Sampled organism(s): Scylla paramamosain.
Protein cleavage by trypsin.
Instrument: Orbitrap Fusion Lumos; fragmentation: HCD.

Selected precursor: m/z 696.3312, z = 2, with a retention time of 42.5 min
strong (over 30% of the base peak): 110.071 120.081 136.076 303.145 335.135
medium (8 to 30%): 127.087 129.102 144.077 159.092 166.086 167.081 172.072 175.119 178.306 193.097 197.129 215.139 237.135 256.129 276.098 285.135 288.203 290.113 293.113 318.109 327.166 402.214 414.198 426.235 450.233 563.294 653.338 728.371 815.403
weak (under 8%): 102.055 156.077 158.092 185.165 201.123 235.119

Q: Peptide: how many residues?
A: Peptide length = 13 residues.

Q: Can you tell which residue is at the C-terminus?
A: Phenylalanine (F).

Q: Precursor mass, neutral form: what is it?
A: Evaluating 2 × (m/z − 1.00728) gives 1390.648 Da.

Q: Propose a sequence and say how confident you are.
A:
* NGYELSPSAAVHF, 99%

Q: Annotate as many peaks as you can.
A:
102.055	imm. E
110.071	imm. H
120.081	imm. F
136.076	imm. Y
144.077	a2
166.086	y1
172.072	b2
201.123	LS internal
237.135	VH internal
256.129	PSA internal
285.135	y2-H2O
293.113	YE internal
303.145	y2
318.109	b3-NH3
327.166	PSAA internal
335.135	b3
402.214	y3
426.235	PSAAV internal
563.294	PSAAVH internal
728.371	y7
815.403	y8